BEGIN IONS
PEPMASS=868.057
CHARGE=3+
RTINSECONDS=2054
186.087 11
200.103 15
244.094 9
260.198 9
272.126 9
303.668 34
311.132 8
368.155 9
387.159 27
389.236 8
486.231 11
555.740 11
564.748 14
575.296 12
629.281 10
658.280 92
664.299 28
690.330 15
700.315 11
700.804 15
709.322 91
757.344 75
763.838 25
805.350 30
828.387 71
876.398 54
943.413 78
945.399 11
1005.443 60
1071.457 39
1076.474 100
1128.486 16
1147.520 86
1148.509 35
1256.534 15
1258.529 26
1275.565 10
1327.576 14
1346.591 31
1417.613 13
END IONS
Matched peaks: {"y10": 1076.47, "b6": 658.28, "y11": 1147.52, "b9": 943.41, "b7": 757.34, "b8": 828.39, "y9": 1005.44, "y8": 876.40, "b10": 1071.46, "y13": 1346.59, "y7": 805.35, "b13 2+": 664.30, "b3": 387.16, "y12-NH3": 1258.53, "b15 2+": 763.84, "b11": 1128.49, "y6": 690.33, "int(QA)": 200.10, "b12": 1256.53, "b11 2+": 564.75, "b13": 1327.58, "y5": 575.30, "b11-H2O 2+": 555.74, "int(QG)": 186.09, "b4": 486.23, "y12-H2O 2+": 629.28, "y12": 1275.57, "b5 2+": 272.13, "int(DQ)": 244.09, "y2": 260.20, "y3": 389.24}
Interpretation: RDDVGDVADQGQAQAAEADDDAELK (prob. 99%)
PTMs: none; Chemical formula: C103H164N32O47; Calculated mass: 2601.1427 Da; Intensity explained: 82%; Precursor neutral mass: 2601.149 Da; Order not shown by the fragments: R1-D3, D21-A22, L24-K25

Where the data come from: Sample: Burkholderia sp. H5.7(2011). Recorded for this sample: strain: SRS-46; genome: SAMN08567954; material: cells; treatment: untreated (no uranium); dose: 0 µM uranium; time: 1 day; medium: 4 M medium with 0.04% yeast extract. Enzyme used for proteolysis: trypsin. MS instrument: Q Exactive.